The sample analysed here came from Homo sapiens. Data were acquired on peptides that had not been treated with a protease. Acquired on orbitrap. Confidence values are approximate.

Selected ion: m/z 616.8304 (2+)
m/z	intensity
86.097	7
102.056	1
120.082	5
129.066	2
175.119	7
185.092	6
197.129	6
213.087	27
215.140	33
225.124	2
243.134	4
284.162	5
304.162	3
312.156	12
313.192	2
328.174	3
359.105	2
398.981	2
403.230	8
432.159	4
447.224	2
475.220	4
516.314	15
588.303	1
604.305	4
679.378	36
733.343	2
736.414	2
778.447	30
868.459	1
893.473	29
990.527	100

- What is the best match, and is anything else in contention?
  EIPDVYIVER
How sure: 99%

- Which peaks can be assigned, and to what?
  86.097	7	imm L/I
102.056	1	a1
120.082	5	unknown
129.066	2	unknown
175.119	7	y1
185.092	6	int. PD-CO
197.129	6	unknown
213.087	27	int. PD
215.140	33	a2
225.124	2	b2-H2O
243.134	4	b2
284.162	5	unknown
304.162	3	y2
312.156	12	int. PDV
313.192	2	unknown
328.174	3	unknown
359.105	2	unknown
398.981	2	unknown
403.230	8	y3
432.159	4	unknown
447.224	2	unknown
475.220	4	int. PDVY
516.314	15	y4
588.303	1	int. PDVYI
604.305	4	unknown
679.378	36	y5
733.343	2	unknown
736.414	2	unknown
778.447	30	y6
868.459	1	unknown
893.473	29	y7
990.527	100	y8

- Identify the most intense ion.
  The identity of the m/z 990.527 peak is y8: the last 8 residues (PDVYIVER), charge 1+.